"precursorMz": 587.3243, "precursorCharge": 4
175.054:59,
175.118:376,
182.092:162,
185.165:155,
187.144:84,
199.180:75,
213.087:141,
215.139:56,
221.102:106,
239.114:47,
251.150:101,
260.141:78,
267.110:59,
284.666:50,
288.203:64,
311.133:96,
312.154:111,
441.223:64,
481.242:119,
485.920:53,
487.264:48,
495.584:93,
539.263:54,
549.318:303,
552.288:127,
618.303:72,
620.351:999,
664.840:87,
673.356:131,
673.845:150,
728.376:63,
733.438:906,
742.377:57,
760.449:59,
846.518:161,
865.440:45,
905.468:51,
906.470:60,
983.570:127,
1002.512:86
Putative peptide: QAMKPDVIHTLEHLLAFNIR, 0.90
Modifications: none | Chemical formula: C106H172N30O28S | Theoretical neutral mass: 2345.2678 Da | Species: Priestia megaterium | Order taken from the database: Q1-E12, F17-N18
Assignments:
y1	175.118
b2-18	182.092
internal TL-28	187.144
internal PD	213.087
internal TL	215.139
internal HT-18	221.102
internal HT	239.114
internal IH	251.150
internal MK	260.141
internal EH	267.110
y2	288.203
internal PDV	312.154
b4-18	441.223
internal HTLE	481.242
b5-17	539.263
y4	549.318
b10-18^2	552.288
y5	620.351
b12-18^2	673.356
b12-17^2	673.845
y6	733.438
b13-17^2	742.377
y7	846.518
y8	983.570
b9-18	1002.512

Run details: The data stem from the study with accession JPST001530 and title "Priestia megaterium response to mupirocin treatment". The biological source of the sample is Priestia megaterium NBRC 15308 = ATCC 14581. Sample details: strain: NBRC 15308 (ATCC 14581). Protein cleavage by trypsin. Instrument = Q Exactive.